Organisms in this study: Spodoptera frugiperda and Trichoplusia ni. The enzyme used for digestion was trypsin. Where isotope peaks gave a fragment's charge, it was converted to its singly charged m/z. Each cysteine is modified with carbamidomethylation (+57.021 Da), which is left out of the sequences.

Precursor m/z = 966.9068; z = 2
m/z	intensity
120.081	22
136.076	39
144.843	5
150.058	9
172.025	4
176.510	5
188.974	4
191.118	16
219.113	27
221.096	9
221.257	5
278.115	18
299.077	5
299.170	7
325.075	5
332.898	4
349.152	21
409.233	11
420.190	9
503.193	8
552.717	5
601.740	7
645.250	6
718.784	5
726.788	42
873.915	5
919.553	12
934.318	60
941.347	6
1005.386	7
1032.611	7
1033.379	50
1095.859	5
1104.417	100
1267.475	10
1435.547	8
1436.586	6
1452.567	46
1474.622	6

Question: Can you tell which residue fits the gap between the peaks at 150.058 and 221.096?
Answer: Observed difference: 71.038. Matching residue: alanine (A). Residue mass: 71.037.

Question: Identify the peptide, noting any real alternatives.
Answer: YSHDSDNDVAYNAIFAM 0.99

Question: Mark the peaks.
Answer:
- 120.08: imm(F)
- 136.08: imm(Y)
- 150.06: y(1)
- 191.12: FA-28 internal
- 219.11: FA internal
- 221.10: y(2)
- 278.12: YN internal
- 299.17: NAI internal
- 349.15: AYN internal
- 420.19: AYNA internal
- 503.19: b(4)
- 552.72: b(10)^2+
- 726.79: b(13)^2+
- 934.32: b(8)
- 1005.39: a(9)
- 1033.38: b(9)
- 1104.42: b(10)
- 1267.48: b(11)
- 1435.55: b(13)-17
- 1452.57: b(13)

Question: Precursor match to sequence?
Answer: Compared with the calculated m/z (966.9071), the error amounts to -0.3 ppm.